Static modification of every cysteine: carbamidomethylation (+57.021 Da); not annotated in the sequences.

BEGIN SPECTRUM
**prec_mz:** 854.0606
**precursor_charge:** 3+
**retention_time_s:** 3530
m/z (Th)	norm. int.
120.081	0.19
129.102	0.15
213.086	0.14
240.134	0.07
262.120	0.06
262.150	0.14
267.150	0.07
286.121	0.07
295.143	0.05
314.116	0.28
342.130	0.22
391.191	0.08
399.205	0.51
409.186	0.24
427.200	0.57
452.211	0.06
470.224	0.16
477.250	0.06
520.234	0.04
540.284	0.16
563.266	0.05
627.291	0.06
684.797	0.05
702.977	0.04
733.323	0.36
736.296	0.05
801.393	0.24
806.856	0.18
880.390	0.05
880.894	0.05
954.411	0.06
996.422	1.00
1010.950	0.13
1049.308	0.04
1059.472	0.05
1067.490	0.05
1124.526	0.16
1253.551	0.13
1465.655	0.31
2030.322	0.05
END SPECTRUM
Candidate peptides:
- [Gln->pyro-Glu]-QMALLNFFFPDEKPYSEEESR - secure
Error: -1.1 ppm | Measured neutral mass: 2559.160 Da
Fragment matches:
262.150: y2
391.191: y3
520.234: y4
996.422: y8
1124.526: y9
1253.551: y10
684.797: y11^2+
733.323: y12^2+
806.856: y13^2+
880.390: y14^2+
1010.950: y16^2+
1067.490: y17^2+
314.116: b3
427.200: b4
540.284: b5
801.393: b7
409.186: b4-18
286.121: a3
399.205: a4
213.086: int PD
262.120: int NF
267.150: int FF-28
295.143: int FF
342.130: int PDE
470.224: int PDEK
120.081: immonium F
880.894: y14^2+ M+1

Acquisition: Source species: Homo sapiens. Tandem mass spectra were obtained by HCD.